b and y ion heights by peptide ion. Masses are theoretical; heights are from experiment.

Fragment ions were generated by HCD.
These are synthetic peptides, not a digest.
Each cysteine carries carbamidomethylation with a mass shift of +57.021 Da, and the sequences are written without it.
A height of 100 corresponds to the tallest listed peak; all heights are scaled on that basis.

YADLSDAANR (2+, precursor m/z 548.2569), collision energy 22
- 175.119|3% (y_1)
- 235.108|67% (b_2)
- 289.162|6% (y_2)
- 350.135|67% (b_3)
- 360.199|10% (y_3)
- 431.236|14% (y_4)
- 463.219|23% (b_4)
- 466.725|3% (y_9^2)
- 546.263|36% (y_5)
- 550.251|11% (b_5)
- 633.295|100% (y_6)
- 665.278|4% (b_6)
- 736.315|3% (b_7)
- 746.379|27% (y_7)
- 807.352|2% (b_8)
- 861.406|86% (y_8)
- 932.443|15% (y_9)

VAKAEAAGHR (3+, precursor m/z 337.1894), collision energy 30
- 156.593|10% (y_2^2)
- 171.113|9% (b_2)
- 175.119|48% (y_1)
- 185.103|13% (y_3^2)
- 220.622|10% (y_4^2)
- 256.140|4% (y_5^2)
- 312.178|11% (y_2)
- 356.180|6% (y_7^2)
- 369.199|55% (y_3)
- 370.245|5% (b_4)
- 420.228|18% (y_8^2)
- 440.236|39% (y_4)
- 455.746|17% (y_9^2)
- 511.274|44% (y_5)
- 570.325|4% (b_6)
- 640.316|41% (y_6)
- 711.353|100% (y_7)

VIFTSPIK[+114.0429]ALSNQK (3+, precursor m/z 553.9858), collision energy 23
- 213.160|18% (b_2)
- 360.228|1% (b_3)
- 389.214|1% (y_3)
- 451.756|3% (y_7^2)
- 476.246|5% (y_4)
- 548.308|2% (b_5)
- 556.825|10% (y_9^2)
- 589.330|3% (y_5)
- 600.341|11% (y_10^2)
- 650.865|10% (y_11^2)
- 660.367|5% (y_6)
- 724.399|100% (y_12^2)
- 780.941|8% (y_13^2)
- 902.505|1% (y_7)
- 1112.642|1% (y_9)

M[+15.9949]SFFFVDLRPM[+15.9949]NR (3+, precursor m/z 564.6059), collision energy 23
- 235.075|31% (b_2)
- 382.143|22% (b_3)
- 401.721|67% (y_6^2)
- 459.235|13% (y_7^2)
- 508.769|25% (y_8^2)
- 529.212|6% (b_4)
- 533.250|2% (y_4)
- 582.303|62% (y_9^2)
- 655.837|100% (y_10^2)
- 676.280|2% (b_5)
- 729.372|77% (y_11^2)
- 772.888|28% (y_12^2)
- 890.375|7% (b_7)

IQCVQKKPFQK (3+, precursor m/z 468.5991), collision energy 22
- 147.113|3% (y_1)
- 242.150|19% (b_2)
- 402.181|2% (b_3)
- 443.252|5% (b_7^2)
- 501.808|3% (y_8^2)
- 519.293|10% (y_4)
- 581.824|100% (y_9^2)
- 629.342|5% (b_10^2)
- 645.853|59% (y_10^2)

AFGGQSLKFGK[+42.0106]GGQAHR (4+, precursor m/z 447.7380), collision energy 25
- 175.119|3% (y_1)
- 219.113|13% (b_2)
- 312.178|3% (y_2)
- 313.162|4% (y_6^2)
- 383.215|5% (y_3)
- 398.215|2% (y_7^2)
- 426.725|3% (y_8^2)
- 443.246|4% (y_12^3)
- 485.932|6% (y_13^3)
- 500.260|6% (y_9^2)
- 504.939|10% (y_14^3)
- 511.274|3% (y_4)
- 523.946|100% (y_15^3)
- 564.307|14% (y_10^2)
- 568.295|3% (y_5)
- 572.969|17% (y_16^3)
- 620.849|13% (y_11^2)
- 625.316|15% (y_6)
- 664.365|47% (y_12^2)
- 728.394|3% (y_13^2)
- 756.905|5% (y_14^2)
- 785.416|6% (y_15^2)
- 852.443|2% (y_8)
- 999.512|2% (y_9)

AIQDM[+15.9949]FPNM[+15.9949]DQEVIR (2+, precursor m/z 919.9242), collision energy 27
- 175.119|13% (y_1)
- 185.128|8% (b_2)
- 288.203|12% (y_2)
- 313.187|8% (b_3)
- 387.271|8% (y_3)
- 428.214|9% (b_4)
- 516.314|6% (y_4)
- 559.269|15% (y_9^2)
- 575.249|15% (b_5)
- 632.803|8% (y_10^2)
- 644.373|8% (y_5)
- 706.321|5% (y_11^2)
- 722.318|18% (b_6)
- 759.400|8% (y_6)
- 763.834|3% (y_12^2)
- 819.371|11% (b_7)
- 827.864|16% (y_13^2)
- 884.406|2% (y_14^2)
- 906.435|4% (y_7)
- 1020.478|6% (y_8)
- 1080.449|1% (b_9)
- 1117.531|100% (y_9)
- 1264.599|23% (y_10)
- 1411.634|6% (y_11)
- 1526.661|12% (y_12)
- 1551.645|1% (b_13)
- 1654.720|1% (y_13)
- 1664.729|1% (b_14)

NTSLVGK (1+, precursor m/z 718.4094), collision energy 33
- 147.113|9% (y_1)
- 204.134|42% (y_2)
- 216.098|100% (b_2)
- 303.130|32% (b_3)
- 303.203|73% (y_3)
- 416.214|46% (b_4)
- 416.287|23% (y_4)
- 503.319|27% (y_5)
- 515.282|16% (b_5)
- 604.366|7% (y_6)

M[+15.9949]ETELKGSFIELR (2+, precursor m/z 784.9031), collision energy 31
- 175.119|25% (y_1)
- 277.085|24% (b_2)
- 288.203|34% (y_2)
- 378.133|10% (b_3)
- 417.246|5% (y_3)
- 475.277|6% (y_8^2)
- 507.176|17% (b_4)
- 530.330|6% (y_4)
- 531.819|7% (y_9^2)
- 620.260|8% (b_5)
- 646.864|31% (y_11^2)
- 677.398|7% (y_5)
- 711.385|7% (y_12^2)
- 764.430|13% (y_6)
- 805.376|4% (b_7)
- 821.452|100% (y_7)
- 892.408|3% (b_8)
- 949.547|58% (y_8)
- 1062.631|33% (y_9)
- 1191.673|14% (y_10)
- 1281.603|4% (b_11)
- 1292.721|15% (y_11)

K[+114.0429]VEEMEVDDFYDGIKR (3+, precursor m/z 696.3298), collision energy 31
- 175.119|31% (y_1)
- 237.163|15% (y_4^2)
- 294.677|10% (y_5^2)
- 303.214|11% (y_2)
- 342.214|21% (b_2)
- 376.208|27% (y_6^2)
- 430.695|7% (b_6^2)
- 449.743|28% (y_7^2)
- 471.256|17% (b_3)
- 473.319|64% (y_4)
- 507.256|27% (y_8^2)
- 564.770|18% (y_9^2)
- 588.346|88% (y_5)
- 600.299|24% (b_4)
- 614.304|23% (y_10^2)
- 678.825|13% (y_11^2)
- 731.339|33% (b_5)
- 744.345|17% (y_12^2)
- 751.410|100% (y_6)
- 808.867|17% (y_13^2)
- 860.382|74% (b_6)
- 873.388|67% (y_14^2)
- 898.478|49% (y_7)
- 922.922|13% (y_15^2)
- 959.450|12% (b_7)
- 1013.505|47% (y_8)
- 1128.532|69% (y_9)
- 1189.504|23% (b_9)
- 1227.600|19% (y_10)
- 1356.643|7% (y_11)

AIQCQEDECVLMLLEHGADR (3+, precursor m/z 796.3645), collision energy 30
- 175.119|34% (y_1)
- 185.128|39% (b_2)
- 290.146|4% (y_2)
- 313.187|40% (b_3)
- 361.183|4% (y_3)
- 399.199|11% (y_7^2)
- 418.204|47% (y_4)
- 455.741|14% (y_8^2)
- 473.218|6% (b_4)
- 521.261|16% (y_9^2)
- 555.263|64% (y_5)
- 577.803|17% (y_10^2)
- 601.276|3% (b_5)
- 627.337|6% (y_11^2)
- 684.306|73% (y_6)
- 707.352|25% (y_12^2)
- 771.874|25% (y_13^2)
- 797.390|100% (y_7)
- 829.387|43% (y_14^2)
- 893.909|42% (y_15^2)
- 910.474|76% (y_8)
- 957.938|18% (y_16^2)
- 1037.953|69% (y_17^2)
- 1041.515|79% (y_9)
- 1101.982|16% (y_18^2)
- 1154.599|61% (y_10)
- 1233.487|3% (b_10)
- 1253.667|18% (y_11)
- 1413.698|5% (y_12)
- 1657.767|4% (y_14)

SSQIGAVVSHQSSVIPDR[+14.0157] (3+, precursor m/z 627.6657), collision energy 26
- 175.071|4% (b_2)
- 189.135|3% (y_1)
- 303.130|13% (b_3)
- 401.214|11% (y_3)
- 416.214|8% (b_4)
- 514.298|5% (y_4)
- 526.778|3% (y_9^2)
- 544.273|2% (b_6)
- 570.294|10% (y_10^2)
- 613.367|3% (y_5)
- 619.828|12% (y_11^2)
- 643.341|1% (b_7)
- 669.362|13% (y_12^2)
- 700.399|4% (y_6)
- 704.881|12% (y_13^2)
- 733.392|100% (y_14^2)
- 787.431|6% (y_7)
- 789.934|44% (y_15^2)
- 853.963|5% (y_16^2)
- 915.489|3% (y_8)
- 1052.548|1% (y_9)
- 1139.580|2% (y_10)

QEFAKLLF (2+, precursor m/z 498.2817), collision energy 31
- 166.086|100% (y_1)
- 258.108|18% (b_2)
- 279.170|26% (y_2)
- 369.731|11% (y_6^2)
- 415.742|9% (b_7^2)
- 520.349|20% (y_4)
- 591.386|23% (y_5)
- 717.393|8% (b_6)
- 738.455|23% (y_6)

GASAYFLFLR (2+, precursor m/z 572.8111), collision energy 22
- 129.066|14% (b_2)
- 175.119|12% (y_1)
- 216.098|20% (b_3)
- 287.135|23% (b_4)
- 288.203|15% (y_2)
- 429.747|16% (y_6^2)
- 435.271|42% (y_3)
- 450.198|23% (b_5)
- 465.266|2% (y_7^2)
- 508.782|24% (y_8^2)
- 544.300|1% (y_9^2)
- 548.355|45% (y_4)
- 597.267|10% (b_6)
- 695.424|100% (y_5)
- 710.351|8% (b_7)
- 857.419|3% (b_8)
- 858.487|95% (y_6)
- 929.524|22% (y_7)
- 970.503|2% (b_9)
- 1016.556|20% (y_8)